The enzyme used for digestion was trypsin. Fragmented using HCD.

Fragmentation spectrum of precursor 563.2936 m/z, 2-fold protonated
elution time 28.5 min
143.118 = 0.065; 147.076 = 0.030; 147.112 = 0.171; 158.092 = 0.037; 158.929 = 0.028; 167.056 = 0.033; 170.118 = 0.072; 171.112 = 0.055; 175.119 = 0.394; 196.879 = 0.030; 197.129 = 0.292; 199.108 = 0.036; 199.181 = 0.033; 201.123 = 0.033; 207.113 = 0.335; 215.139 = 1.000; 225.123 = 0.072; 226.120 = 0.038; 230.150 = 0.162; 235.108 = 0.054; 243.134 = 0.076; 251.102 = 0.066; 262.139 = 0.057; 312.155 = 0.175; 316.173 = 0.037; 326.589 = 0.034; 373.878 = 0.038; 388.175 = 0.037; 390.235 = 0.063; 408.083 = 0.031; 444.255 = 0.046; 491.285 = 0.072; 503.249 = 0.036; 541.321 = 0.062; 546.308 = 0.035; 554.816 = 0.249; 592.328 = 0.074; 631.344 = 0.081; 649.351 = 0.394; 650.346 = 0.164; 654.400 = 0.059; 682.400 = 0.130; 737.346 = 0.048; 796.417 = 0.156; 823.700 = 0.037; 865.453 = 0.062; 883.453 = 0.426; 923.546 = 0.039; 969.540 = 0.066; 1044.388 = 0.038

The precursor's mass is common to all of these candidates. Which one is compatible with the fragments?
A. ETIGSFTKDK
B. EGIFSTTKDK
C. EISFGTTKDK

Select C (EISFGTTKDK). Count of matched b and y ions: 4 for A, 5 for B and 9 for C.

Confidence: firm, 99%
Labelled peaks:
a2	215.14
y8	883.45
y6	649.35
internal SF-CO	207.11
b3-H2O	312.16
y1	147.11
internal TK	230.15
y7	796.42
y6-H2O	631.34
b2	243.13
y5	592.33
b2-H2O	225.12
y4	491.29
y3	390.24
y2	262.14
internal SF	235.11
y6-H2O++	316.17
internal IS	201.12